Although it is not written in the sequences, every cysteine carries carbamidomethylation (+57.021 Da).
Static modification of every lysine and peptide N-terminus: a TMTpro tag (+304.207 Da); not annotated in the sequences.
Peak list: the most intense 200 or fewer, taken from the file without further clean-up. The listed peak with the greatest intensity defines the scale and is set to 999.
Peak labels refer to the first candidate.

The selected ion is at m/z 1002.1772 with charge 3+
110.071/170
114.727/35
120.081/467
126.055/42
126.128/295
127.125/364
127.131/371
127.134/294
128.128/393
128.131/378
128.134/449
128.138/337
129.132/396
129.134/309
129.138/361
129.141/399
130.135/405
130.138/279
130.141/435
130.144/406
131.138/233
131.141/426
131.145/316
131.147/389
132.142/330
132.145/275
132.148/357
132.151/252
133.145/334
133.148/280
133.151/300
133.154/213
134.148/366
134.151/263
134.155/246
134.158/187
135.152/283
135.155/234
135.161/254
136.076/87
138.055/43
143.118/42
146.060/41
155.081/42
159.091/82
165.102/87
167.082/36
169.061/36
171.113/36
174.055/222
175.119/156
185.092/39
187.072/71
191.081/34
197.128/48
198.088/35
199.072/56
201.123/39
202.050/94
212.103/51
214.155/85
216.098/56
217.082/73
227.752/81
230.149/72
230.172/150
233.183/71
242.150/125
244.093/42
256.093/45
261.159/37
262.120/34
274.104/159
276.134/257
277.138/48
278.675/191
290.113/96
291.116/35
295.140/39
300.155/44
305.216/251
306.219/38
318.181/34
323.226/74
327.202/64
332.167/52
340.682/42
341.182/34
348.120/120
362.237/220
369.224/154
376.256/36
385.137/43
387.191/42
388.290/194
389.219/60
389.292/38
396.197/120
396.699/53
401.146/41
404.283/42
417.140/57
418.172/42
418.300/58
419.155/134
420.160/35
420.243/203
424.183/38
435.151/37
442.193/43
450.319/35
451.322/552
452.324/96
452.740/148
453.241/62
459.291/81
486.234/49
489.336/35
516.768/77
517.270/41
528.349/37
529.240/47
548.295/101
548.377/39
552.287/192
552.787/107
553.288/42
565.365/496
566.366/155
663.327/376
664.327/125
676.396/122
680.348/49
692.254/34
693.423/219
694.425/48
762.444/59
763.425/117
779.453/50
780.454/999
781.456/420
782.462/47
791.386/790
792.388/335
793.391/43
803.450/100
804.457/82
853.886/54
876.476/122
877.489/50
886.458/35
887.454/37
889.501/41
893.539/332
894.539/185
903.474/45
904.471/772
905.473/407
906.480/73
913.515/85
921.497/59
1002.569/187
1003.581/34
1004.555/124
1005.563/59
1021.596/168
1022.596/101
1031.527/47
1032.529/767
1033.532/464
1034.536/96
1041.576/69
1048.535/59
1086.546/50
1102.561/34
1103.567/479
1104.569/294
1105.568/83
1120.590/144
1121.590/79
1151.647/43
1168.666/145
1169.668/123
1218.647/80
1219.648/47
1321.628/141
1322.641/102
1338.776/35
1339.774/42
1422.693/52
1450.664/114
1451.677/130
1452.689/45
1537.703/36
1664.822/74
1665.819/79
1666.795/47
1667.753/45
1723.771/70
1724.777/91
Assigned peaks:
y4: 780.454
b4: 791.386
b5: 904.471
b6: 1032.529
y1: 451.322
y2: 565.365
b7: 1103.567
F immonium: 120.081
b6 iso1: 1033.532
reporter ion: 128.134
reporter ion: 130.141
reporter ion: 131.141
y4 iso1: 781.456
b5 iso1: 905.473
reporter ion: 130.144
reporter ion: 130.135
reporter ion: 129.141
reporter ion: 129.132
reporter ion: 128.128
reporter ion: 131.147
reporter ion: 128.131
b3: 663.327
reporter ion: 127.131
reporter ion: 134.148
reporter ion: 127.125
reporter ion: 129.138
reporter ion: 132.148
reporter ion: 128.138
b4 iso1: 792.388
reporter ion: 133.145
y5: 893.539
reporter ion: 132.142
reporter ion: 131.145
reporter ion: 129.134
reporter ion: 133.151
reporter ion: 126.128
reporter ion: 127.134
b7 iso1: 1104.569
reporter ion: 135.152
reporter ion: 133.148
reporter ion: 130.138
reporter ion: 132.145
reporter ion: 134.151
int(FQ): 276.134
reporter ion: 135.161
reporter ion: 132.151
intact tag: 305.216
reporter ion: 134.155
reporter ion: 135.155
reporter ion: 131.138
y3: 693.423
reporter ion: 133.154
b1: 420.243
reporter ion: 134.158
y5 iso1: 894.539
y6: 1021.596
int(SEG): 274.104
y2 iso1: 566.366
y7: 1168.666
b8: 1321.628
int(AW[Dioxidation]E): 419.155
int(QL): 242.150
b3 iso1: 664.327
y7 iso1: 1169.668
y3-NH3: 676.396
a5: 876.476
int(W[Dioxidation]E): 348.120
y4-NH3: 763.425
b8 iso1: 1322.641
b2: 548.295
y6 iso1: 1022.596
y1 iso1: 452.324
int(AW[Dioxidation]): 290.113
b6 iso2: 1034.536
b12 iso1: 1724.777
int(QL-CO): 214.155
b7 iso2: 1105.568
W immonium: 159.091
b5 iso2: 906.480
int(ES): 217.082
int(EG): 187.072
b12: 1723.771
int(LFQ): 389.219
y4-H2O: 762.444
int(W[Dioxidation]ES-H2O): 417.140
int(SQ): 216.098
int(ES-H2O): 199.072
b7-NH3: 1086.546
y3 iso1: 694.425
int(FQ) iso1: 277.138
y4 iso2: 782.462
int(SEG-H2O): 256.093
int(EGL): 300.155
y7-NH3: 1151.647
b4 iso2: 793.391
int(QAW[Dioxidation]): 418.172
int(SEGL): 387.191
int(QD): 244.093
int(GL-CO): 143.118
y9 iso1: 1339.774
int(AW[Dioxidation]E-H2O): 401.146
int(IS): 201.123
intact tag iso1: 306.219
int(LF): 261.159
b5-H2O iso1: 887.454
int(W[Dioxidation]ES): 435.151
int(EG-H2O): 169.061
b10: 1537.703
int(GL): 171.113
int(AW[Dioxidation]E) iso1: 420.160
b5-H2O: 886.458
y9: 1338.776
int(SQ-H2O): 198.088
int(AW[Dioxidation]) iso1: 291.116
int(AW[Dioxidation]-CO): 262.120
int(GLF): 318.181
Interpretation: DQDQLQAW[Dioxidation]ESEGLFQISQNK (0.90)
Modified residues: dioxidation on W8 | Formula: C118[13C]14H204N30[15N]4O45 | Calculated mass: 3003.5071 Da | Bond coverage: 18 of 19 | From protein: UDP-N-acetylhexosamine pyrophosphorylase (UAP1, Q16222) | Species: Homo sapiens | Observed mass: 3003.510 Da | Residues the ladder does not order: E9-S10

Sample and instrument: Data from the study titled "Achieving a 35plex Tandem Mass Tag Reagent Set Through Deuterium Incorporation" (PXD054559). Source species: Homo sapiens. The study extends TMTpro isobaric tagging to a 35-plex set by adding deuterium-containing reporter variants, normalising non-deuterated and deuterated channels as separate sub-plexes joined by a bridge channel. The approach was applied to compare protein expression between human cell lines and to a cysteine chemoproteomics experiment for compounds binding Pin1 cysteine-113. The sample: material: cells. Enzyme: trypsin. Fragmentation method: HCD.